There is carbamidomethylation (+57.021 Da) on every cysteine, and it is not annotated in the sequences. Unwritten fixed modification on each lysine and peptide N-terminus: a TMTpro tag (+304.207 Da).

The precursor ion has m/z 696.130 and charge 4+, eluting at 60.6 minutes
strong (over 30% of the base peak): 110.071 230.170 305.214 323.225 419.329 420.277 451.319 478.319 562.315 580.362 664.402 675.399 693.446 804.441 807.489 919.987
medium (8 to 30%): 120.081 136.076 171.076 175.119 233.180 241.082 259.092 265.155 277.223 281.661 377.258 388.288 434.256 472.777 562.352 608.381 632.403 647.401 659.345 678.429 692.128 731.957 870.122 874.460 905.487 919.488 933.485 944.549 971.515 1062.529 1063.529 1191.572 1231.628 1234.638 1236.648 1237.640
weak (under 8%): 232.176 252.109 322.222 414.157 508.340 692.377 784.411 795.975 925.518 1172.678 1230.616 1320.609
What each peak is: 110.071 -> Imm-H, 305.214 -> intact tag, 434.256 -> b1, 451.319 -> y1, 472.777 -> y5++, 562.315 -> b2, 562.352 -> y2-H2O, 580.362 -> y2, 647.401 -> a3, 675.399 -> b3, 693.446 -> y3, 795.975 -> y8++, 804.441 -> b4, 807.489 -> y4, 905.487 -> a5, 919.488 -> b10++, 919.987 -> b10++ isotope, 933.485 -> b5, 944.549 -> y5, 1062.529 -> b6, 1063.529 -> b6 isotope, 1191.572 -> b7
Possible identities:
1. EQLEEEEE[Methyl]AKHNLEK (80%)

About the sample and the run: The biological material was derived from Homo sapiens. enzyme=trypsin. The mass spectrometer used was Orbitrap Exploris 480, with HCD as the fragmentation method.